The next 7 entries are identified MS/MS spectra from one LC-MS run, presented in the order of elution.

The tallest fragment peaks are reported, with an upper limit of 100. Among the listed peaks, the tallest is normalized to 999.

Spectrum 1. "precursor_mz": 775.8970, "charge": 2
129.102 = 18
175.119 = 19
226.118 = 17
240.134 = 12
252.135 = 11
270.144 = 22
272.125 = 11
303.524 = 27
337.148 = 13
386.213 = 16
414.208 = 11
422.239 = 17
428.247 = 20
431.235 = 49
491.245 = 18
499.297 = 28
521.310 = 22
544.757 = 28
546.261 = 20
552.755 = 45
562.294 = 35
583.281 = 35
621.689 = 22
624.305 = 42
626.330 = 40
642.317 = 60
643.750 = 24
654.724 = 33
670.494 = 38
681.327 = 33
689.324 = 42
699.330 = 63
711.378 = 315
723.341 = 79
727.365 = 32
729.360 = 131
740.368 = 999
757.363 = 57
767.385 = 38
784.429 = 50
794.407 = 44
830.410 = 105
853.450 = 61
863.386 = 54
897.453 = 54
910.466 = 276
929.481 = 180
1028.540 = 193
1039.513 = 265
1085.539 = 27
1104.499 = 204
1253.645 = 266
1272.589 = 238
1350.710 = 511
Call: EAPPGAVVTPAAGGSGGR
Probability correct: 90%
Alternative assignments: nothing close
Error: -3.5 ppm
Matched intensity: 37%
Interpreted peaks: {"y1 +R": 175.119, "y9": 729.360, "y10 +T": 830.410, "y11 +V": 929.481, "y12 +V": 1028.540, "y15 +PGA": 1253.645, "y16 +P": 1350.710, "y17++ +A": 711.378, "a3": 270.144, "prec-NH3++": 767.385, "internal-PGA": 226.118, "internal-PAA": 240.134, "internal-PPG": 252.135, "internal-PPGAV": 422.239, "internal-PPGAVV": 521.310}

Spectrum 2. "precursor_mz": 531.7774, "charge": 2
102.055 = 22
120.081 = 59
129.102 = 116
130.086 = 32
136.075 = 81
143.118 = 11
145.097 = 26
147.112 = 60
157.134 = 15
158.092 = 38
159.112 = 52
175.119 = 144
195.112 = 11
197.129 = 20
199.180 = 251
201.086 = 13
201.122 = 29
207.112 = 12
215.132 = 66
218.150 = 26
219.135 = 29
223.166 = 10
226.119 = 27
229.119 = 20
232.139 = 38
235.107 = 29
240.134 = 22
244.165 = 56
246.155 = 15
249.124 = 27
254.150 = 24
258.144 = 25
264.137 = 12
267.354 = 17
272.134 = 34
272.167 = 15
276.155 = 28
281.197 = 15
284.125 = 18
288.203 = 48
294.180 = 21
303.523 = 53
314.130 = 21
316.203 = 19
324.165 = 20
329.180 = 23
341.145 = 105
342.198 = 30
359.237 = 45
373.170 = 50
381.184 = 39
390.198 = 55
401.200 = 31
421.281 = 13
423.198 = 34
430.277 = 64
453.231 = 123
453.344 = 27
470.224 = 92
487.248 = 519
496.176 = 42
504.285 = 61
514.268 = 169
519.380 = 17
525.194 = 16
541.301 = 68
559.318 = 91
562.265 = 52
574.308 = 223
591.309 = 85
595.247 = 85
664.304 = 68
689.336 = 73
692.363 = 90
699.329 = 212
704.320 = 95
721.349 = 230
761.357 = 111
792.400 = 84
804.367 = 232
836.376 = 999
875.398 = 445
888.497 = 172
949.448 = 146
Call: LIDFSPNEK
Probability correct: 99%
Alternative assignments: nothing close
Error: +0.9 ppm
Matched intensity: 43%
Interpreted peaks: {"y1 +K": 147.112, "y2 +E": 276.155, "y3 +N": 390.198, "y4 +P": 487.248, "y6 +FS": 721.349, "y7 +D": 836.376, "y8 +I": 949.448, "b3 +LID": 342.198, "y1-H2O": 129.102, "y1-NH3": 130.086, "y2-H2O": 258.144, "y3-NH3": 373.170, "y4-NH3": 470.224, "y6-NH3": 704.320, "a2": 199.180, "internal-PNE": 341.145, "immonium E": 102.055, "immonium F": 120.081}

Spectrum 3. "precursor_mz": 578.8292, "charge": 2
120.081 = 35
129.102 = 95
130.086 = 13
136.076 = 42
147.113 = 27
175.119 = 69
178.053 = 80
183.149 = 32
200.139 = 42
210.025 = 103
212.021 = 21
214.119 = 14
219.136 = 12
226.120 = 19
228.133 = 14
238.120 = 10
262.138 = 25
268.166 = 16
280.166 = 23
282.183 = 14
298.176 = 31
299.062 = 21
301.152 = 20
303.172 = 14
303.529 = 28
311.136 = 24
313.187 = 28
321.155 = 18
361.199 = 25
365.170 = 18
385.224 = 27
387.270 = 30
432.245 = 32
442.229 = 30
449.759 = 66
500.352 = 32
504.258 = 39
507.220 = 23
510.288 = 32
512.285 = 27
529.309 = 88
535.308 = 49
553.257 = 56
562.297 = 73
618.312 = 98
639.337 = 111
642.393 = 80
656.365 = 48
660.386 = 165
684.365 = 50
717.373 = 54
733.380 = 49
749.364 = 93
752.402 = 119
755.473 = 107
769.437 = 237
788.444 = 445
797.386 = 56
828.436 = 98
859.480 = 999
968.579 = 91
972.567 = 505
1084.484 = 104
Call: SPLAQC[Carbamidomethyl]LLVR
Probability correct: 99%
Alternative assignments: nothing close
Error: +0.4 ppm
Matched intensity: 47%
Interpreted peaks: {"y1 +R": 175.119, "y3 +LV": 387.270, "y4 +L": 500.352, "y5 +C[Carbamidomethyl]": 660.386, "y6 +Q": 788.444, "y7 +A": 859.480, "y8 +L": 972.567, "y9++ +P": 535.308, "b3 +SPL": 298.176, "b3-H2O": 280.166, "internal-PLA": 282.183, "internal-LAQ": 313.187}
Another precursor seems to contribute: SVGGVLLPASVR (2+), giving b4 301.152, y5 529.309, y6 642.393, y7 755.473

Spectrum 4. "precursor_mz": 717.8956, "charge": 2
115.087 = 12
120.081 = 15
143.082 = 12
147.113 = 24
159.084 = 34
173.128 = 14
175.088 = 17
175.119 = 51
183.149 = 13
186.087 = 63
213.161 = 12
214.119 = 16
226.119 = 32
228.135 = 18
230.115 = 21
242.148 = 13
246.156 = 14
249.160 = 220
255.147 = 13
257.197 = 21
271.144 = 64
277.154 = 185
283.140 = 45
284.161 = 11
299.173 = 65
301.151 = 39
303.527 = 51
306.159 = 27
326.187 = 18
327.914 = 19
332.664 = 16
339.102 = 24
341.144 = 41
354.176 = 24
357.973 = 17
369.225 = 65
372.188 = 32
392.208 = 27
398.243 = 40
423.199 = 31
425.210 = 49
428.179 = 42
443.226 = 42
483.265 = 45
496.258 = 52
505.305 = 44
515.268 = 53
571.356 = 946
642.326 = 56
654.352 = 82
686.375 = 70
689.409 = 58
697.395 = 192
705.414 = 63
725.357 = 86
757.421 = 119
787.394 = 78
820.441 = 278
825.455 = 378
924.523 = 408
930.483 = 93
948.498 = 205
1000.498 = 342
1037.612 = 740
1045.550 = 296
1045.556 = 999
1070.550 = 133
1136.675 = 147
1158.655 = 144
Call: YILPQDSILSSAK
Probability correct: 99%
Alternative assignments: nothing close
Error: +0.0 ppm
Matched intensity: 19%
Interpreted peaks: {"y1 +K": 147.113, "y7": 705.414, "y8 +D": 820.441, "y9 +Q": 948.498, "y10 +P": 1045.550, "b2 +YI": 277.154, "b8": 930.483, "a2": 249.160, "internal-PQD": 341.144, "internal-PQDS": 428.179}
Another precursor seems to contribute: AASAAAAAGTEYLNEADPSVLR (3+), giving b2 143.082, y1 175.119, b3 230.115, b4 301.151, b5 372.188, b6 443.226, y5 571.356, y7 757.421

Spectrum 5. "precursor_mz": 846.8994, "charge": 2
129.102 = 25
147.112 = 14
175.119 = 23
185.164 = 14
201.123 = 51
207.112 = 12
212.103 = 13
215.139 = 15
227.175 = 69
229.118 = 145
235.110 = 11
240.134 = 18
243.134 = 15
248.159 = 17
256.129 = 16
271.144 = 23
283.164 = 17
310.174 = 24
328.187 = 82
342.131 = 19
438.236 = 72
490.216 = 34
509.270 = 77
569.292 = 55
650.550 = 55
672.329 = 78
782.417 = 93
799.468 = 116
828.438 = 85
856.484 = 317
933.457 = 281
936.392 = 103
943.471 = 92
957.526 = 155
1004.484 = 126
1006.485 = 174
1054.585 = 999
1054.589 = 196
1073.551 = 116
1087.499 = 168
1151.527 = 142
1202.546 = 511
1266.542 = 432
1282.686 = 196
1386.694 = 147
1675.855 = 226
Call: DLVVDM[Oxidation]ANFYAQYK
Probability correct: 99%
Alternative assignments: nothing close
Error: -1.3 ppm
Matched intensity: 36%
Interpreted peaks: {"y1 +K": 147.112, "y2 +Y": 310.174, "y3 +Q": 438.236, "y4 +A": 509.270, "y5 +Y": 672.329, "y7 +NF": 933.457, "y8 +A": 1004.484, "y9 +M[Oxidation]": 1151.527, "y10 +D": 1266.542, "b2 +DL": 229.118, "b3 +V": 328.187, "y1-H2O": 129.102, "y10-CH4SO": 1202.546, "a2": 201.123}

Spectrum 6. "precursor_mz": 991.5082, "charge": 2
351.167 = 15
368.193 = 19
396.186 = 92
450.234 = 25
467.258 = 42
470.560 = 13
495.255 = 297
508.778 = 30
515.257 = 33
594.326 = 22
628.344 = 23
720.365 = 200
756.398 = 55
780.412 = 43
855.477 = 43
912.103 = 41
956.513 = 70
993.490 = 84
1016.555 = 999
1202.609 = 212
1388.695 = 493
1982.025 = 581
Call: [Gln->pyro-Glu]-QGLNVVWADPAKPSTYPR
Probability correct: 90%
Alternative assignments: nothing close
Error: -2.0 ppm
Matched intensity: 71%
Interpreted peaks: {"y6": 720.365, "y9 +PAK": 1016.555, "y9++": 508.778, "y11 +AD": 1202.609, "y12 +W": 1388.695, "b4": 396.186, "b5 +V": 495.255, "b6 +V": 594.326, "b7 +W": 780.412, "a4": 368.193, "a5": 467.258}

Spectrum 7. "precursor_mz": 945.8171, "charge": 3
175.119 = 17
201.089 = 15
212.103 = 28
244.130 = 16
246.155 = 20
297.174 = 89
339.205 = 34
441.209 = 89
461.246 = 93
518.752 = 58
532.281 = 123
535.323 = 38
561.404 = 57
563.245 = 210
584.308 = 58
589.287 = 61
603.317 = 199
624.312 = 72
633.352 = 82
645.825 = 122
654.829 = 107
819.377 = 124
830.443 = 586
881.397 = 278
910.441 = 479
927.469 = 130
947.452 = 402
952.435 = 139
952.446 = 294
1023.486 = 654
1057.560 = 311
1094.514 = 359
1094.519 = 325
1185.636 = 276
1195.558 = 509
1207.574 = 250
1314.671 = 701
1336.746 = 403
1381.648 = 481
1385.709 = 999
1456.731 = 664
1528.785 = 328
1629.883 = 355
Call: SPRPADAADAAALTAAAEQLNGGLAAGSAAR
Probability correct: 98%
Alternative assignments: nothing close
Error: +0.8 ppm
Matched intensity: 58%
Interpreted peaks: {"y1 +R": 175.119, "y2 +A": 246.155, "y5 +GSA": 461.246, "y6 +A": 532.281, "y7 +A": 603.317, "y10 +GGL": 830.443, "y12 +LN": 1057.560, "y13 +Q": 1185.636, "y14 +E": 1314.671, "y15 +A": 1385.709, "y16 +A": 1456.731, "b6": 624.312, "b9 +AAD": 881.397, "b9++": 441.209, "b10 +A": 952.446, "b11 +A": 1023.486, "b12 +A": 1094.519, "b14++ +LT": 654.829, "y11-NH3": 927.469, "y13-H2O++": 584.308, "b14-H2O++": 645.825, "internal-TAA": 244.130}

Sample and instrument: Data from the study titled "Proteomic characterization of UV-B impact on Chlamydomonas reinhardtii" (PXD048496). Material from Chlamydomonas reinhardtii was analysed. Recorded for this sample: material: cells, membrane-enriched pellet; treatment: control (UV-B blocked); time: 16 h; medium: High Salt Medium. Peptides were generated by digestion with trypsin. Mass spectrometer: Q Exactive HF.